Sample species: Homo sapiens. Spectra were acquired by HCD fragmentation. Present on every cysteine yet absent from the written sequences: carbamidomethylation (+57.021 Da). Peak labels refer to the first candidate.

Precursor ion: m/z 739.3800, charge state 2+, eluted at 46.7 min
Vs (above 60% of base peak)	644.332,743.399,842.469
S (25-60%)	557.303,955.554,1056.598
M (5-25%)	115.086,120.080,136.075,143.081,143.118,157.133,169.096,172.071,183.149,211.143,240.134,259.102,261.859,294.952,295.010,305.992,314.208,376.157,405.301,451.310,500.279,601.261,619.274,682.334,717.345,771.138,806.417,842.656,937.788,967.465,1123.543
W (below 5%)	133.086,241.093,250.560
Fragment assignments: y7 at 743.40, y6 at 644.33, y8 at 842.47, y9 at 955.55, y5 at 557.30, y10 at 1056.60, int. PL at 211.14, b3 at 259.10, imm(Y) at 136.08, y4 at 500.28, int. TLV at 314.21, b6-NH3 at 619.27, int. PL-CO at 183.15, b2 at 172.07, b3-H2O at 241.09
Best hit: GNSYTLVVSGPLDR
Est. probability: 99%
Other contenders: none
Chemical formula: C64H104N18O22; Theoretical neutral mass: 1476.7573 Da; Share of listed intensity explained: 68%; Backbone bonds with an ion: 9 of 13; Protein: Protocadherin alpha-C2 (PCDHAC2, Q9Y5I4); Location: 416-429; Observed mass: 1476.745 Da; Residues whose order the peaks leave open: G1-N2, P11-R14